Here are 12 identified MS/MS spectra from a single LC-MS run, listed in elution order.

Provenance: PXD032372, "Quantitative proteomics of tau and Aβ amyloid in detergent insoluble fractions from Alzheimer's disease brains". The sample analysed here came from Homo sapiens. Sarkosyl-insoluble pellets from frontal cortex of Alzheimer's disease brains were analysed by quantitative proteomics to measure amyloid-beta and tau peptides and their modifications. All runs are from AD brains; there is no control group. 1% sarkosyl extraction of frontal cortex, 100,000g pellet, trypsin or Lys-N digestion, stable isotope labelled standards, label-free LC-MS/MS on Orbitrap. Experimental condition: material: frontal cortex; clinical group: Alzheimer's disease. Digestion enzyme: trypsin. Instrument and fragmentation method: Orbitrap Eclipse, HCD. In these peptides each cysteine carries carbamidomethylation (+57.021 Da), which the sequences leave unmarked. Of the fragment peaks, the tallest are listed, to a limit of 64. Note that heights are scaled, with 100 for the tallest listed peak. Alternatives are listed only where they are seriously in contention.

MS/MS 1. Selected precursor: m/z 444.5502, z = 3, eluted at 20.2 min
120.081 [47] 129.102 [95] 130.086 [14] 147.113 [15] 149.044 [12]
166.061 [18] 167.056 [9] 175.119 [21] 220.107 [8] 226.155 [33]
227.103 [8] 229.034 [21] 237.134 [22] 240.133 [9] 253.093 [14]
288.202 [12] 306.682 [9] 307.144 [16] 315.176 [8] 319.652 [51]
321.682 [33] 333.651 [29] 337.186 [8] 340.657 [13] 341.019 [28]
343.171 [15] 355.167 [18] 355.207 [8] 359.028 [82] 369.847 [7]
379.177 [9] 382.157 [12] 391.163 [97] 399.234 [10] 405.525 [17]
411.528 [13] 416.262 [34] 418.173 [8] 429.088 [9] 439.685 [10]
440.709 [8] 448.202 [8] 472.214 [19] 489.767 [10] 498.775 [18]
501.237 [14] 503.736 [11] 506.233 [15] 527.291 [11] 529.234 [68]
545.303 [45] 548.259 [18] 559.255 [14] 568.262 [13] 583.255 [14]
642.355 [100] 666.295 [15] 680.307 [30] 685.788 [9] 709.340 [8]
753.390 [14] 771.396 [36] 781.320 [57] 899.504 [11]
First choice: VHTGEKPFECK (90%)
Formula: C58H90N16O18S; Precursor error: -3.9 ppm; Matched intensity: 22%; Bonds covered: 6 of 10; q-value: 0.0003; Residues the ladder does not order: T3-K6, F8-E9
Labelled peaks: 147.113 [y1] | 307.144 [y2] | 583.255 [y4] | 680.307 [y5] | 340.657 [y5++] | 548.259 [y9++] | 411.528 [y10+++] | 237.134 [b2] | 129.102 [y1-H2O] | 130.086 [y1-NH3] | 418.173 [y3-H2O] | 506.233 [b5-H2O] | 120.081 [immonium F]
Probable co-eluting peptide: RGEEGHDPKEPEQLR (4+), giving 175.119 [y1] | 288.202 [y2] | 343.171 [b3] | 416.262 [y3] | 472.214 [b4] | 529.234 [b5] | 545.303 [y4] | 642.355 [y5] | 666.295 [b6] | 771.396 [y6] | 781.320 [b7]

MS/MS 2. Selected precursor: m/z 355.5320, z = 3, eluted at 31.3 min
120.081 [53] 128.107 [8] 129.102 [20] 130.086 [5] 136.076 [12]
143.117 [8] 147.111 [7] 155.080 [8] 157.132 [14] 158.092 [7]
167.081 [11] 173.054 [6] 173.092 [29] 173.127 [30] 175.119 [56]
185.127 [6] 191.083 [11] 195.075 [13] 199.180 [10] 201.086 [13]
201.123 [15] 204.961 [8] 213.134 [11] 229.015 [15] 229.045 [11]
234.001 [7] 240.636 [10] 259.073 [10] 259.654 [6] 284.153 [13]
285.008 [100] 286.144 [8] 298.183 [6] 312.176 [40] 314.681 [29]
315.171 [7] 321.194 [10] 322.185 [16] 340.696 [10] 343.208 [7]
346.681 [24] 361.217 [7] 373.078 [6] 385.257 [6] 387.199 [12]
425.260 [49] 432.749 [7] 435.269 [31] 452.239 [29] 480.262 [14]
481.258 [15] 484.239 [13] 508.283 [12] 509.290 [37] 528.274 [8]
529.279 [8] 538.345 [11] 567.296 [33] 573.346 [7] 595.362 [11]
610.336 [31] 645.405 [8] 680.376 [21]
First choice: AEALLSHAPR (99%)
Formula: C46H77N15O14; Precursor error: -3.1 ppm; Matched intensity: 21%; Bonds covered: 6 of 9; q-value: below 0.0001; Residues the ladder does not order: A1-E2, A3-L4, A8-P9
Labelled peaks: 175.119 [y1] | 343.208 [y3] | 480.262 [y4] | 240.636 [y4++] | 567.296 [y5] | 284.153 [y5++] | 680.376 [y6] | 340.696 [y6++] | 432.749 [y8++] | 201.086 [b2] | 158.092 [y1-NH3] | 173.092 [a2]

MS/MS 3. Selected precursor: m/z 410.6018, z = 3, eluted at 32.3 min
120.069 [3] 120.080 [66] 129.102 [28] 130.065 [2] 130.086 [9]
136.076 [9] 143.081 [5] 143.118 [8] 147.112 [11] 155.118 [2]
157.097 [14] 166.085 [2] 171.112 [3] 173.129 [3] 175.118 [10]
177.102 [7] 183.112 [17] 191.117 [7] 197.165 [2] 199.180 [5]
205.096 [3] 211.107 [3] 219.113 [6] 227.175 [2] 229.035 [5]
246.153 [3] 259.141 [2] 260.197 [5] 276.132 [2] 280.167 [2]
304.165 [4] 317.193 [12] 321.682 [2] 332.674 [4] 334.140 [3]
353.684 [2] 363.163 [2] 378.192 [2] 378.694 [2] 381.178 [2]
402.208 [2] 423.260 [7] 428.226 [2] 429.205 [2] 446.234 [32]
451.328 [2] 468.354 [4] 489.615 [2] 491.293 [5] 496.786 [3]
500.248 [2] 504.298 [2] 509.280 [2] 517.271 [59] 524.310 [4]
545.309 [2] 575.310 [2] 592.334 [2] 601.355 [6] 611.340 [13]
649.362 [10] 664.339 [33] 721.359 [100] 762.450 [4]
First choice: KLLIIGTTSRK (90%)
Formula: C55H104N16O15; Precursor error: -2.5 ppm; Matched intensity: 13%; Bonds covered: 4 of 10; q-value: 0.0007; Residues the ladder does not order: K1-I4, G6-T7, T8-R10
Labelled peaks: 147.112 [y1] | 491.293 [y4] | 246.153 [y4++] | 649.362 [y6] | 762.450 [y7] | 468.354 [b4] | 129.102 [y1-H2O] | 130.086 [y1-NH3] | 575.310 [y5-NH3] | 451.328 [b4-NH3]

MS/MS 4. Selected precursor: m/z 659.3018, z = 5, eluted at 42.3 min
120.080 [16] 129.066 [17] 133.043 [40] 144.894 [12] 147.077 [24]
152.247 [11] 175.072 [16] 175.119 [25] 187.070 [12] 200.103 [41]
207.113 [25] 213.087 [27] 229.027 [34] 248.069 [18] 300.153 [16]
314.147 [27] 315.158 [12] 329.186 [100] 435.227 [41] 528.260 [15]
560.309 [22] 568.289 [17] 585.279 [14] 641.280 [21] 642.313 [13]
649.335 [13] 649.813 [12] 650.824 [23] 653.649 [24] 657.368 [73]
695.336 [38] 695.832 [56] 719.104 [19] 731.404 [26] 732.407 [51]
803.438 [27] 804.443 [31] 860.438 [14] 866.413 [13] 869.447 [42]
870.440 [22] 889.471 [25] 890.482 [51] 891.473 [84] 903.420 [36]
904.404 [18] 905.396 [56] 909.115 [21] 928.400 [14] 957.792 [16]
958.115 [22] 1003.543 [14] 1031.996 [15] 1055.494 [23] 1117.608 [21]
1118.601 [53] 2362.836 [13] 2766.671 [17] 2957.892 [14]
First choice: SSCSFETCPRPTEKQEAELGEPDPEQKR (90%)
Formula: C135H214N40O52S2; Precursor error: -1.4 ppm; Matched intensity: 31%; Bonds covered: 7 of 27; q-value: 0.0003; Residues the ladder does not order: C3-S4, F5-L19, G20-E21, P22-D23, E25-K27
Labelled peaks: 175.119 [y1] | 560.309 [y4] | 657.368 [y5] | 329.186 [y5++] | 869.447 [y7] | 435.227 [y7++] | 528.260 [y9++] | 957.792 [y24+++] | 175.072 [b2] | 1031.996 [y18-H2O++] | 147.077 [a2] | 300.153 [int ELG] | 695.336 [int PDPEQK] | 120.080 [immonium F] | 133.043 [immonium C(cam)]

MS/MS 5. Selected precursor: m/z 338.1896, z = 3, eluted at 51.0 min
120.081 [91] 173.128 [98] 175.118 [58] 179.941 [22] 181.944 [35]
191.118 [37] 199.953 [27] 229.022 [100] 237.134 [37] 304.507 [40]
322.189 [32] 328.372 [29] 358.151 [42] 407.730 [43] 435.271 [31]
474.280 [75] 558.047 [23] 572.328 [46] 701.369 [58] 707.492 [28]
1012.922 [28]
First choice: TPLEHIFR (99%)
Formula: C47H73N13O12; Precursor error: -3.1 ppm; Matched intensity: 41%; Bonds covered: 7 of 7; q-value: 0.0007; Residues the ladder does not order: none
Labelled peaks: 175.118 [y1] | 322.189 [y2] | 435.271 [y3] | 572.328 [y4] | 701.369 [y5] | 407.730 [y6++] | 304.507 [y7+++] | 120.081 [immonium F]

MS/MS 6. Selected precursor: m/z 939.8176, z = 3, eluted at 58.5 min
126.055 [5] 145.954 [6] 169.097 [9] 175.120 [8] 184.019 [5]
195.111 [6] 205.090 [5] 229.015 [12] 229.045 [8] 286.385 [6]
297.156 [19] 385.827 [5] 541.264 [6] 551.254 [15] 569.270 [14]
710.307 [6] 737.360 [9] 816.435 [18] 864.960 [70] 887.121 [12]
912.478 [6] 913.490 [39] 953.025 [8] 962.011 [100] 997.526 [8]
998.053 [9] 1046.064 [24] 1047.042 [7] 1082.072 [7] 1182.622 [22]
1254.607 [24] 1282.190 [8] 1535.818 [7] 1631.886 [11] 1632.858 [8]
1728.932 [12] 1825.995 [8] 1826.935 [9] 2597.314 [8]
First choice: SAPAQGGSAPAPPPPPTHTVQHEGFLLR (90%)
Formula: C126H193N37O37; Precursor error: -1.7 ppm; Matched intensity: 69%; Bonds covered: 8 of 27; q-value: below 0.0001; Residues the ladder does not order: S1-G7, S8-A9, P15-L27
Labelled peaks: 175.120 [y1] | 1631.886 [y14] | 816.435 [y14++] | 1728.932 [y15] | 864.960 [y15++] | 1825.995 [y16] | 913.490 [y16++] | 962.011 [y17++] | 997.526 [y18++] | 1046.064 [y19++] | 569.270 [b7] | 1182.622 [y10-NH3] | 953.025 [y17-H2O++] | 551.254 [b7-H2O] | 710.307 [b9-NH3] | 169.097 [int AP] | 297.156 [int PAQ]

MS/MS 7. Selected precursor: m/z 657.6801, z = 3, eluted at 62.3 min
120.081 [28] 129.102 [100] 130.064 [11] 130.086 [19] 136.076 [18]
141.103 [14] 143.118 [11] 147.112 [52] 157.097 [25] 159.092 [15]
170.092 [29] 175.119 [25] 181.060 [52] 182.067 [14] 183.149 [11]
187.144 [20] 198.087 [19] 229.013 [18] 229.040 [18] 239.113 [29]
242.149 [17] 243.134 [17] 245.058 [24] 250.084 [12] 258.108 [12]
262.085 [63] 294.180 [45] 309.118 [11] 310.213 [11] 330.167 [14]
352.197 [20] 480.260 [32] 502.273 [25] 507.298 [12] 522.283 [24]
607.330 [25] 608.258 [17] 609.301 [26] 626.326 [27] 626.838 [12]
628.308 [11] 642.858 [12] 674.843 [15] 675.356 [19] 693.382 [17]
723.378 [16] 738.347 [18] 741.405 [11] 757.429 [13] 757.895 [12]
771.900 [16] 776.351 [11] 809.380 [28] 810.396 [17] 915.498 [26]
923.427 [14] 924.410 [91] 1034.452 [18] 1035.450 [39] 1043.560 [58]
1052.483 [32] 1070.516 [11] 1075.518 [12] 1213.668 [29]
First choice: LESVPPPPPSPSAAAAGAAGAR (90%)
Formula: C86H139N25O28; Precursor error: -1.9 ppm; Matched intensity: 9%; Bonds covered: 7 of 21; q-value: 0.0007; Residues the ladder does not order: L1-E2, P8-A16, G17-A21
Labelled peaks: 175.119 [y1] | 502.273 [y6] | 626.326 [y15++] | 723.378 [y17++] | 771.900 [y18++] | 243.134 [b2] | 330.167 [b3]
Probable co-eluting peptide: NM[+15.9949]QNAEEWFK (2+), giving 147.112 [y1] | 262.085 [b2] | 294.180 [y2] | 480.260 [y3] | 609.301 [y4] | 738.347 [y5] | 809.380 [y6] | 923.427 [y7]

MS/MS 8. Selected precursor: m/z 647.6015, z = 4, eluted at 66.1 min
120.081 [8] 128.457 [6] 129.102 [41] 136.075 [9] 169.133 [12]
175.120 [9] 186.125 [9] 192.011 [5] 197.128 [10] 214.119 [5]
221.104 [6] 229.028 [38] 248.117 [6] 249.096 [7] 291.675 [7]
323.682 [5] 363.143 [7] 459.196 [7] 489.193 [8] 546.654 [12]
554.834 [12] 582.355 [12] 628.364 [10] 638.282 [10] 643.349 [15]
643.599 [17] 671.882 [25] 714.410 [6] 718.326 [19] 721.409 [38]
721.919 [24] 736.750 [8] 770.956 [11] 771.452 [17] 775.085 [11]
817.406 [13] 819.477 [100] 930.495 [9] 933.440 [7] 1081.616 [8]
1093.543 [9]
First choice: QHNSGPNSKPVVSFIAGLTAPPGRR (90%)
Formula: C113H183N37O33; Precursor error: -0.4 ppm; Matched intensity: 57%; Bonds covered: 9 of 24; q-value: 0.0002; Residues the ladder does not order: Q1-N3, S4-K9, I15-A20, P21-R24
Labelled peaks: 175.120 [y1] | 582.355 [y5] | 291.675 [y5++] | 554.834 [y11++] | 628.364 [y12++] | 671.882 [y13++] | 721.409 [y14++] | 770.956 [y15++] | 819.477 [y16++] | 546.654 [y16+++] | 736.750 [y22+++] | 248.117 [b2-H2O] | 249.096 [b2-NH3] | 363.143 [b3-NH3] | 643.349 [p-NH3++++] | 169.133 [int PV-CO] | 197.128 [int PV] | 120.081 [immonium F] | 643.599 [p-NH3++++ 13C] | 771.452 [y15++ 13C]

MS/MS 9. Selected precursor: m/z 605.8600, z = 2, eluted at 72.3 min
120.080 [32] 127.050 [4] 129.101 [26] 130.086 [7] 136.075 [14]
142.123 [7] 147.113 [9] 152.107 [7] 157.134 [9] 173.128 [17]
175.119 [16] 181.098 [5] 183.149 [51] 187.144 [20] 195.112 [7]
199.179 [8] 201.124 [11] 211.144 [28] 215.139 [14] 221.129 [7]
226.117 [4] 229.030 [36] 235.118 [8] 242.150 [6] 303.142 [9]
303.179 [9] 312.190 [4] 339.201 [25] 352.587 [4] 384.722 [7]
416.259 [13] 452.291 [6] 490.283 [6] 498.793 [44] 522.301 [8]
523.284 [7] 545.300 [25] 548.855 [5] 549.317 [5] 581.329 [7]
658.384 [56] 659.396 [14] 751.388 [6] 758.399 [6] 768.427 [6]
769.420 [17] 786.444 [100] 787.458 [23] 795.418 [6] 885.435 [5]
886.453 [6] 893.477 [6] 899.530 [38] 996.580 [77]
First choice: LTPLQLEIQR (99%)
Formula: C54H95N15O16; Precursor error: -2.2 ppm; Matched intensity: 64%; Bonds covered: 9 of 9; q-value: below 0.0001; Residues the ladder does not order: none
Labelled peaks: 175.119 [y1] | 303.179 [y2] | 416.259 [y3] | 545.300 [y4] | 658.384 [y5] | 786.444 [y6] | 899.530 [y7] | 996.580 [y8] | 498.793 [y8++] | 549.317 [y9++] | 215.139 [b2] | 312.190 [b3] | 768.427 [y6-H2O] | 769.420 [y6-NH3] | 384.722 [y6-H2O++] | 490.283 [y8-NH3++] | 187.144 [a2] | 183.149 [int PL-CO] | 211.144 [int PL] | 242.150 [int LQ] | 339.201 [int PLQ] | 581.329 [int PLQLE]

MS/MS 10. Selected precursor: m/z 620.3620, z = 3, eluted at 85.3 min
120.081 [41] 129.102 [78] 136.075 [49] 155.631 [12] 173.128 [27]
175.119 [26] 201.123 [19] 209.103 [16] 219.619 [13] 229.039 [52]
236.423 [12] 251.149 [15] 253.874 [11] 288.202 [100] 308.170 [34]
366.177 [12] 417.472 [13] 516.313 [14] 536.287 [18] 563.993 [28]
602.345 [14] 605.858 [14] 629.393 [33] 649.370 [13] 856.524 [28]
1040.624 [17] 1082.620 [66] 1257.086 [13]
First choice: VAHLDIKPENLLIDLR (99%)
Formula: C84H143N23O24; Precursor error: -1.9 ppm; Matched intensity: 49%; Bonds covered: 9 of 15; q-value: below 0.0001; Residues the ladder does not order: V1-H3, L4-D5, P8-E9, N10-L11, I13-D14
Labelled peaks: 175.119 [y1] | 288.202 [y2] | 516.313 [y4] | 629.393 [y5] | 856.524 [y7] | 1082.620 [y9] | 605.858 [y10++] | 308.170 [b3] | 536.287 [b5] | 649.370 [b6] | 209.103 [int AH] | 251.149 [int HL] | 366.177 [int HLD]

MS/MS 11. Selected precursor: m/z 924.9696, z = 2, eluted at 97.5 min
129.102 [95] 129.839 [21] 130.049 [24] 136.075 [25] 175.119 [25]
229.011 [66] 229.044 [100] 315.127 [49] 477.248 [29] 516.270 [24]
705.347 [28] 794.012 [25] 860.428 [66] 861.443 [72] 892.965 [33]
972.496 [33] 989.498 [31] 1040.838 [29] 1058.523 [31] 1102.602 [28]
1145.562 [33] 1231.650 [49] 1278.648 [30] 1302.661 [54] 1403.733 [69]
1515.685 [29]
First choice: SGSTITAEIQGVIDACVK (90%)
Formula: C77H133N21O29S; Precursor error: -2.8 ppm; Matched intensity: 55%; Bonds covered: 8 of 17; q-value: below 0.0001; Residues the ladder does not order: S1-I5, G11-V12, I13-D14, A15-K18
Labelled peaks: 477.248 [y4] | 705.347 [y6] | 861.443 [y8] | 989.498 [y9] | 1102.602 [y10] | 1231.650 [y11] | 1302.661 [y12] | 1403.733 [y13] | 860.428 [b9] | 129.102 [y1-H2O] | 972.496 [y9-NH3] | 315.127 [b4-H2O]

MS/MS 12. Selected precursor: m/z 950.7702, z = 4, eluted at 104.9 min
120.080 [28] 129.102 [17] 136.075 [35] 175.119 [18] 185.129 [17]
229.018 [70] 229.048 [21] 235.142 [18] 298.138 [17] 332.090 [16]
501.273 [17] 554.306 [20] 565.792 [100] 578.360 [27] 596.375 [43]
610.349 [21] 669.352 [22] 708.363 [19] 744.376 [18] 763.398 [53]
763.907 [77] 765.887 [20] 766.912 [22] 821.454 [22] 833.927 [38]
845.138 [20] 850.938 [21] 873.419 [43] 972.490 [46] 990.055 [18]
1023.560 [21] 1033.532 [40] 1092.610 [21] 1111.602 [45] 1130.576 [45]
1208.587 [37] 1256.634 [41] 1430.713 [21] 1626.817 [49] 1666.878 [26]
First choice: VYSPHVLNLTLIDLPGITKVPVGDQPPDIEYQIR (90%)
Formula: C175H279N43O51; Precursor error: -1.1 ppm; Matched intensity: 41%; Bonds covered: 9 of 33; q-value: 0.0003; Residues the ladder does not order: V1-L9, T10-L14, P15-V20, P21-V22, G23-Q25, P27-D28, E30-I33
Labelled peaks: 175.119 [y1] | 708.363 [y5] | 821.454 [y6] | 1033.532 [y8] | 1130.576 [y9] | 565.792 [y9++] | 1430.713 [y12] | 1626.817 [y14] | 1111.602 [y20++] | 1023.560 [b9] | 554.306 [b10-NH3++] | 610.349 [b11-H2O++] | 235.142 [a2] | 596.375 [int PGITKV] | 136.075 [immonium Y]